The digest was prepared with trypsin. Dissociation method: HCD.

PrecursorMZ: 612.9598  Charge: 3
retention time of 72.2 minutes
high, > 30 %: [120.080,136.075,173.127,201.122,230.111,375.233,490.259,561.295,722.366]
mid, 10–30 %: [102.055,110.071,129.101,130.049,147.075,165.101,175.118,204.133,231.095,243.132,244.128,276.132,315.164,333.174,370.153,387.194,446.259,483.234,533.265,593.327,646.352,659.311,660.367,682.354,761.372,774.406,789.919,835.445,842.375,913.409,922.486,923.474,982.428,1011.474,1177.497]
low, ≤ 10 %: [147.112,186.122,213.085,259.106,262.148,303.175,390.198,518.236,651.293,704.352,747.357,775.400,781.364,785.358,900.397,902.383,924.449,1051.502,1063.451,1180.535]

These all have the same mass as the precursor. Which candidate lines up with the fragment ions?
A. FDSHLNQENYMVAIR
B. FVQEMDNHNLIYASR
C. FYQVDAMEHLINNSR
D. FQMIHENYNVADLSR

The answer is D, FQMIHENYNVADLSR.

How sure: 99%
Annotation:
ion	m/z
y1	175.118
y2	262.148
y3	375.233
y4	490.259
y5	561.295
y6	660.367
y7	774.406
y9	1051.502
y10	1180.535
y11^2+	659.311
y13^2+	781.364
b2	276.132
b7	900.397
b8	1063.451
b9	1177.497
b2-NH3	259.106
imm E	102.055
imm H	110.071
imm F	120.080
imm Y	136.075